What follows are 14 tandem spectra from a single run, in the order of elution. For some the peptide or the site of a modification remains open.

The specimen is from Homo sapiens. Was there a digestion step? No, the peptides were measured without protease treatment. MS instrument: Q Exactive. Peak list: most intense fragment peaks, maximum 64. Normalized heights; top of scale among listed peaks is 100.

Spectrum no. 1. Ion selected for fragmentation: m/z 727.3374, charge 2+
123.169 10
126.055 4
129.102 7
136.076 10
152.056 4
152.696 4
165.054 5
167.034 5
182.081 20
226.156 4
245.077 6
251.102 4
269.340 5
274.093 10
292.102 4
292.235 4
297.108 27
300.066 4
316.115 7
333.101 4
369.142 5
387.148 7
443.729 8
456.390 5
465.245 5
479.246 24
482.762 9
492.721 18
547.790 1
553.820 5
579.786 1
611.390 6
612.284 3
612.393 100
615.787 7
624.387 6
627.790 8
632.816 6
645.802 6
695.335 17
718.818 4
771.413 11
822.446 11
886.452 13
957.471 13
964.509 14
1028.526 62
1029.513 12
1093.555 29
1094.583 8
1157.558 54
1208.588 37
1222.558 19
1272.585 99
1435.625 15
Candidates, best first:
  KPREIM(ox)DAAEDY [99%]
Marked peaks: {"immonium Y": 136.08, "y1+": 182.08, "b2+": 226.16, "internal-ED": 245.08, "y2+": 297.11, "internal-AED": 316.12, "b7++": 443.73, "b8++": 479.25, "b5+": 624.39, "b11-H2O++": 627.79, "precursor-CH4SO++": 695.34, "precursor-NH3++": 718.82, "b6+": 771.41, "b7-CH4SO+": 822.45, "b7+": 886.45, "b8+": 957.47, "b9+": 1028.53, "b10+": 1157.56, "b11-CH4SO+": 1208.59, "b11+": 1272.59}

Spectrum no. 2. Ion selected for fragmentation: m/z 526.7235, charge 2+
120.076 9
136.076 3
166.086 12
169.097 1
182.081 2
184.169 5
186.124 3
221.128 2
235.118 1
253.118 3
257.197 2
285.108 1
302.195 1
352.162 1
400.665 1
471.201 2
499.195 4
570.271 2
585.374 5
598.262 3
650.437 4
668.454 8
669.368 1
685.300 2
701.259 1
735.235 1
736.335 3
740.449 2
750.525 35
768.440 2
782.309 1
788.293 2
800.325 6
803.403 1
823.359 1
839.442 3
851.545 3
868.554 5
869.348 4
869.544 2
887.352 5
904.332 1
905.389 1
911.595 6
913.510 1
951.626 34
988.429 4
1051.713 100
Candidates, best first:
  VM(ox)DHVSDSF [90%]
Marked peaks: {"y1+": 166.09, "y2+": 253.12, "b7++": 400.67, "a4+": 471.20, "b4+": 499.20, "a5+": 570.27, "b5+": 598.26, "b6+": 685.30, "b7-H2O+": 782.31, "b7+": 800.33, "b8-CH4SO+": 823.36, "b8-H2O+": 869.35, "b8+": 887.35}

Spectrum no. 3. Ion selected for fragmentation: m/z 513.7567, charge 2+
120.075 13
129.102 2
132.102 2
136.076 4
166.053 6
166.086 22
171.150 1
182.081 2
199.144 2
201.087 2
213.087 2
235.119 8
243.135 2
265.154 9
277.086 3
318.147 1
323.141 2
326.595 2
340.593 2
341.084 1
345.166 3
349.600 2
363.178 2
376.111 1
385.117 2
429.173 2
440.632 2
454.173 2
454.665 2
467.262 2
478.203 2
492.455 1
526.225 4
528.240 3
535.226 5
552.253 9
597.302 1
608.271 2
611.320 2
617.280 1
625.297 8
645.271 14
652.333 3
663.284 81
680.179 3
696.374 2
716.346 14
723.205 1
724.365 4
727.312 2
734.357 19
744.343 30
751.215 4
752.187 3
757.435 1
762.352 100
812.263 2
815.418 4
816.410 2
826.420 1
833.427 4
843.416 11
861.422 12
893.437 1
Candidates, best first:
  HPQDGQVVF [99%]
Marked peaks: {"y1+": 166.09, "internal-VV-CO": 171.15, "internal-VV": 199.14, "b2+": 235.12, "y2+": 265.15, "b6-H2O++": 323.14, "b3-H2O+": 345.17, "b3+": 363.18, "internal-QDGQ": 429.17, "b4+": 478.20, "internal-PQDGQ": 526.23, "b5+": 535.23, "internal-PQDGQV": 625.30, "b6-H2O+": 645.27, "b6+": 663.28, "a7+": 734.36, "b7-H2O+": 744.34, "b7+": 762.35, "a8+": 833.43, "b8-H2O+": 843.42, "b8+": 861.42}

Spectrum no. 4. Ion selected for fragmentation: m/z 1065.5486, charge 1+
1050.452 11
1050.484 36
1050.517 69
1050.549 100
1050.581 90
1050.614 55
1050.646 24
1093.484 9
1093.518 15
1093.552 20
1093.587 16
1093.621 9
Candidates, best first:
  TPVEKLTDY [60%]
Marked peaks: -

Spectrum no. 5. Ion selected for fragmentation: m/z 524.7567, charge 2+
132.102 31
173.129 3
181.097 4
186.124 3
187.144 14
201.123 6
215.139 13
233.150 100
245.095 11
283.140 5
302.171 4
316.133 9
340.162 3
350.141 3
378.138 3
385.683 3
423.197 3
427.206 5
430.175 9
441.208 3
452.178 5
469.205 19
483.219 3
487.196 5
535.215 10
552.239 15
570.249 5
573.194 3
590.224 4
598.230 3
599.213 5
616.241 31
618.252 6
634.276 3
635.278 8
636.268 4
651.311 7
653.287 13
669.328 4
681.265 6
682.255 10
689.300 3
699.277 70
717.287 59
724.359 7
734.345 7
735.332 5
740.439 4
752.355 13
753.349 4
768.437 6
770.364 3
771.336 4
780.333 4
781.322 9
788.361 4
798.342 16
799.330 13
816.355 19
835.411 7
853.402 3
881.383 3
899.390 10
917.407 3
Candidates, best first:
  M(ox)PANGETVTL [98%]
Marked peaks: {"y1+": 132.10, "internal-TV-CO": 173.13, "b2-CH4SO+": 181.10, "internal-TV": 201.12, "y2-H2O+": 215.14, "y2+": 233.15, "b2+": 245.10, "internal-PAN": 283.14, "internal-TVT": 302.17, "b3+": 316.13, "internal-PANG": 340.16, "b5-CH4SO+": 423.20, "b4+": 430.18, "internal-PANGE": 469.21, "b5+": 487.20, "b6-CH4SO+": 552.24, "internal-PANGET": 570.25, "b6-H2O+": 598.23, "b6-NH3+": 599.21, "b6+": 616.24, "b7-CH4SO+": 653.29, "b7-H2O+": 699.28, "b7+": 717.29, "b8-CH4SO+": 752.36, "a8+": 788.36, "b8-H2O+": 798.34, "b8-NH3+": 799.33, "b8+": 816.36, "b9-CH4SO+": 853.40, "b9-H2O+": 899.39, "b9+": 917.41}

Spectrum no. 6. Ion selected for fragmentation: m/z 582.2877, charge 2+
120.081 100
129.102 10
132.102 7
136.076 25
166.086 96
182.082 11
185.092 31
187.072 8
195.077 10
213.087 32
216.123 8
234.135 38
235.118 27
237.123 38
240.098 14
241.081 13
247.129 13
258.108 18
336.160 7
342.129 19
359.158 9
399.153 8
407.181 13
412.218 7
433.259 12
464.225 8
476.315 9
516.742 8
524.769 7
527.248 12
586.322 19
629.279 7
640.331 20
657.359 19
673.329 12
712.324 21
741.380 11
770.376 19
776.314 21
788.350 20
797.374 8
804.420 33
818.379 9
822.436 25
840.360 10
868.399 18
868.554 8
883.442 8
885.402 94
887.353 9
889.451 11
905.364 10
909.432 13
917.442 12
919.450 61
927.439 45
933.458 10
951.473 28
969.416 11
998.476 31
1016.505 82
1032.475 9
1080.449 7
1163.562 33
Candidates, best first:
  DPEGKITGEAF [99%]
Marked peaks: {"immonium F": 120.08, "y1+": 166.09, "a2+": 185.09, "internal-EG": 187.07, "b2-H2O+": 195.08, "b2+": 213.09, "y2+": 237.12, "internal-GEA-H2O": 240.10, "internal-GEA": 258.11, "b3+": 342.13, "internal-TGEA": 359.16, "b4+": 399.15, "internal-PEGK": 412.22, "b9++": 464.23, "y10++": 524.77, "b5+": 527.25, "b6+": 640.33, "b7+": 741.38, "y8-H2O+": 804.42, "y8+": 822.44, "b9-H2O+": 909.43, "b9+": 927.44, "y9-H2O+": 933.46, "y9+": 951.47, "b10+": 998.48, "precursor+": 1163.56}
Probable second peptide in the scan: FPDSRTNVDL, 2+, precursor 582.29. Ions: y1+ 132.10, y2+ 247.13, b7+ 818.38, b8+ 917.44, y8+ 919.45, y9+ 1016.51, b9+ 1032.48

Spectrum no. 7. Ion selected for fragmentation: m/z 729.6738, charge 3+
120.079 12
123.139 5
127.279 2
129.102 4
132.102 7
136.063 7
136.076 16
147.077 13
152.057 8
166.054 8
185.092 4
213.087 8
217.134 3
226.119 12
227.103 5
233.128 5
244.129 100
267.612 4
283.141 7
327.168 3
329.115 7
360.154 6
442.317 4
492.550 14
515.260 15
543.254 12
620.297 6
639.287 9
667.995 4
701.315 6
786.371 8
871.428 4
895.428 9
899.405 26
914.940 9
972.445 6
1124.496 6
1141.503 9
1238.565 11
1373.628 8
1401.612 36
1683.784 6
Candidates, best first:
  YPHGPSPYPQGGYPQGPYPQ [90%]
Marked peaks: {"immonium Y": 136.08, "y1+": 147.08, "internal-PS": 185.09, "y2-H2O+": 226.12, "y2-NH3+": 227.10, "a2+": 233.13, "y2+": 244.13, "internal-PQG": 283.14, "internal-PYPQG": 543.25, "b6+": 639.29, "b13++": 701.32, "y7+": 786.37, "b8+": 899.41, "b18++": 972.45, "b10+": 1124.50, "b12+": 1238.57, "a13+": 1373.63, "b13+": 1401.61, "b16+": 1683.78}

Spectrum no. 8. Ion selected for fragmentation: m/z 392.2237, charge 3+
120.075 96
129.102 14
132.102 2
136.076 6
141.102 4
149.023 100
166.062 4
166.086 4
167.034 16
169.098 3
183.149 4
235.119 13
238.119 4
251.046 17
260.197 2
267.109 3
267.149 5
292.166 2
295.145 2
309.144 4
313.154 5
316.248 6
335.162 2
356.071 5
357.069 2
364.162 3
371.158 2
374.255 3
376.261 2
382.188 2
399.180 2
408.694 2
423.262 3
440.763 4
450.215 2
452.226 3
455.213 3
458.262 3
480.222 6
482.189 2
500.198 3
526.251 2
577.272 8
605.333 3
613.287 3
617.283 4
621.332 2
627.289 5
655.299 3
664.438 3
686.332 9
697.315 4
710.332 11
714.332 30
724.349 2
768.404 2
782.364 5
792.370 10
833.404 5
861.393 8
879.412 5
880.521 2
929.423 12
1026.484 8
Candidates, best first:
  FFSEKIYKL [90%]
Marked peaks: {"y1+": 132.10, "immonium Y": 136.08, "y2+": 260.20, "a2+": 267.15, "b2+": 295.15, "b3-H2O+": 364.16, "y3+": 423.26, "y7++": 440.76, "y5+": 664.44, "y7+": 880.52}
Probable second peptide in the scan: FPHEVNHFF, 3+, precursor 391.85. Ions: y1+ 166.09, y2+ 313.15, b3+ 382.19, y3+ 450.22, b6+ 724.35, y6+ 792.37, y7+ 929.42, y8+ 1026.48

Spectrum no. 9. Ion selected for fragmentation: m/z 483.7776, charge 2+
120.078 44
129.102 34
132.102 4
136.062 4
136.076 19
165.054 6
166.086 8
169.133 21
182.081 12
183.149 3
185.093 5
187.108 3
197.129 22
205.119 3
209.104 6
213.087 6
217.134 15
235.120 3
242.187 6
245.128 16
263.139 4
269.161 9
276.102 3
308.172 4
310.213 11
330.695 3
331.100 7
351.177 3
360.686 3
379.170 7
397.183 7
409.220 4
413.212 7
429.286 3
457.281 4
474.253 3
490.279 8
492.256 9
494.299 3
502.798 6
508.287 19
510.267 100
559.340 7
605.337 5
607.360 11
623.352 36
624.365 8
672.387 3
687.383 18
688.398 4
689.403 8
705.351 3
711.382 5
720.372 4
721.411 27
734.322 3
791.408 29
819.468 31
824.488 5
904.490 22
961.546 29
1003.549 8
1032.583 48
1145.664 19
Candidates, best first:
  FPVLPGSHL [99%]
Marked peaks: {"y1+": 132.10, "a2+": 217.13, "b2+": 245.13, "y2+": 269.16, "internal-PVL": 310.21, "internal-PGSH": 379.17, "b8-H2O++": 409.22, "y4+": 413.21, "a4+": 429.29, "b4+": 457.28, "y5-H2O+": 492.26, "y5+": 510.27, "y6-H2O+": 605.34, "y6+": 623.35, "y8+": 819.47}

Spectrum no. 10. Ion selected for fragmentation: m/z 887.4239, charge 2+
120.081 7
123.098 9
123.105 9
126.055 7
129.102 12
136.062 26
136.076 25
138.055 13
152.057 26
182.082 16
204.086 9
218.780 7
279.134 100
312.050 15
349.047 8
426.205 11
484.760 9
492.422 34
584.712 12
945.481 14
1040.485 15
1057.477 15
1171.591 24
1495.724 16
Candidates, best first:
  YPHNGM(ox)IDLKYFPY [90%]
Marked peaks: {"immonium F": 120.08, "immonium Y": 136.08, "y1+": 182.08, "y2+": 279.13, "y3+": 426.21, "y7+": 945.48, "b9+": 1057.48, "b12+": 1495.72}

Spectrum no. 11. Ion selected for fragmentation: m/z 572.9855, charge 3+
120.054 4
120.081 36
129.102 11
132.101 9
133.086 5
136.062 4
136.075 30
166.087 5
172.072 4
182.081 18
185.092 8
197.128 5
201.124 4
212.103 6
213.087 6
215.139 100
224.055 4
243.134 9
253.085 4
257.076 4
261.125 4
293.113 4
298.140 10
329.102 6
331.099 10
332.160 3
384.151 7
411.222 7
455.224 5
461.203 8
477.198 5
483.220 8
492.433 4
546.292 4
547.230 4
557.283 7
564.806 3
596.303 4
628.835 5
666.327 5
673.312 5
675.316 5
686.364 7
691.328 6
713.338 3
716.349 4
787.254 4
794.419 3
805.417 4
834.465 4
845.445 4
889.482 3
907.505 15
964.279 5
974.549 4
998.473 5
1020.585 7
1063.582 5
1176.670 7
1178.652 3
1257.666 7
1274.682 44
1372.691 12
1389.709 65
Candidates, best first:
  DPNGVIKHLSVNDLPV [99%]
Marked peaks: {"internal-NG": 172.07, "a2+": 185.09, "y2-H2O+": 197.13, "internal-LS": 201.12, "internal-PN": 212.10, "b2+": 213.09, "y2+": 215.14, "b4+": 384.15, "a5+": 455.22, "b5+": 483.22, "b6+": 596.30, "b12-H2O++": 628.84, "b9+": 974.55, "b12-NH3+": 1257.67, "b12+": 1274.68, "b13-NH3+": 1372.69, "b13+": 1389.71}

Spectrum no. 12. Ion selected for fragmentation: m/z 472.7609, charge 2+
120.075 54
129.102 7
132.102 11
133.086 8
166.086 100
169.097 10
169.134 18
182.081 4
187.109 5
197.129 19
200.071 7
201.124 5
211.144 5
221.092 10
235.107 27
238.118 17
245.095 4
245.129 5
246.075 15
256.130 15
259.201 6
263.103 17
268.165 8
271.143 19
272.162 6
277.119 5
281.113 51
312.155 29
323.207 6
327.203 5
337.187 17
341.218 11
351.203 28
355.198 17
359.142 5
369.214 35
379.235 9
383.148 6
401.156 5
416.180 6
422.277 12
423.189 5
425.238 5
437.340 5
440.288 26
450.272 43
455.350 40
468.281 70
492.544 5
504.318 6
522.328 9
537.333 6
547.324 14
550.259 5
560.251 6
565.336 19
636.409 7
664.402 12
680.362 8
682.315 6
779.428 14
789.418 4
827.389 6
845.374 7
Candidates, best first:
  VPASLPVDF [95%]
Marked peaks: {"y1+": 166.09, "internal-PA": 169.10, "a2+": 169.13, "b2+": 197.13, "internal-SL": 201.12, "internal-LP": 211.14, "internal-PAS-H2O": 238.12, "internal-PAS": 256.13, "y2-H2O+": 263.10, "b3+": 268.17, "internal-ASL": 272.16, "y2+": 281.11, "internal-PVD": 312.16, "a4+": 327.20, "b4-H2O+": 337.19, "b4+": 355.20, "internal-PASL": 369.21, "internal-LPVD": 425.24, "a5+": 440.29, "b5-H2O+": 450.27, "b5+": 468.28, "b6-H2O+": 547.32, "b6+": 565.34, "a7+": 636.41, "b7+": 664.40, "b8+": 779.43}

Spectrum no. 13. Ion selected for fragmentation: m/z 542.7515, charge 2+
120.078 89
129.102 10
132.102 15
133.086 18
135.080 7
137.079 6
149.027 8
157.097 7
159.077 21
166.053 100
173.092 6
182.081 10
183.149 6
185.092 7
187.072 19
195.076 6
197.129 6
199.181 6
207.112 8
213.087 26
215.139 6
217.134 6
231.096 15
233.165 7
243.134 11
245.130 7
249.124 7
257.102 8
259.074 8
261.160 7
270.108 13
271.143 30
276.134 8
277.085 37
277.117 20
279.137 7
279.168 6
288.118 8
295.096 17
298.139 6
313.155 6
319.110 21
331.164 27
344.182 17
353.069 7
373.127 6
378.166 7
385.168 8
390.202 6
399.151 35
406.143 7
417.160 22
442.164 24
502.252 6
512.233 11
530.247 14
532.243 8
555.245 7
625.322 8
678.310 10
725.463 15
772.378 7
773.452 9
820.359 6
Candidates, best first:
  DATEIIFEM(ox) [99%]
Marked peaks: {"a2+": 159.08, "y1+": 166.05, "internal-AT": 173.09, "b2+": 187.07, "internal-EI-CO": 215.14, "y2-CH4SO+": 231.10, "internal-IF-CO": 233.17, "internal-EI": 243.13, "internal-FE-CO": 249.12, "internal-IF": 261.16, "b3-H2O+": 270.11, "y2-H2O+": 277.09, "internal-FE": 277.12, "b3+": 288.12, "y2+": 295.10, "internal-TEI": 344.18, "y3-CH4SO+": 378.17, "internal-IFE": 390.20, "b4-H2O+": 399.15, "b4+": 417.16, "y3+": 442.16, "a5+": 502.25, "b5-H2O+": 512.23, "b5+": 530.25, "y4+": 555.25, "b6-H2O+": 625.32}

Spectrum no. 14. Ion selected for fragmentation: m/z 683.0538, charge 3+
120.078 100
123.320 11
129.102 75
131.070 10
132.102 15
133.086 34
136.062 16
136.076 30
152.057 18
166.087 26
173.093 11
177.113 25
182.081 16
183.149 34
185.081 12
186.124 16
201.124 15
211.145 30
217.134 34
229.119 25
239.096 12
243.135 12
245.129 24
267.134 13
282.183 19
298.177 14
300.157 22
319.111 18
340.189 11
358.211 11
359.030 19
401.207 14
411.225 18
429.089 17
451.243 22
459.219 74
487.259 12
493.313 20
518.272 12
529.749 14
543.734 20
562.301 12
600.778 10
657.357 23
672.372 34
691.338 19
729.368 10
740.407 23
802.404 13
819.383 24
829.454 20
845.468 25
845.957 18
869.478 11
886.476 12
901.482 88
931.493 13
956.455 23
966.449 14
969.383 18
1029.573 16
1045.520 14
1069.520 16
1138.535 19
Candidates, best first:
  FPIAEVFTLKPLEFGKPN [90%]
Marked peaks: {"a2+": 217.13, "b2+": 245.13, "b3+": 358.21, "y8++": 451.24, "y5+": 562.30, "b6+": 657.36, "y6+": 691.34, "b15++": 845.47, "y8+": 901.48, "y9+": 1029.57}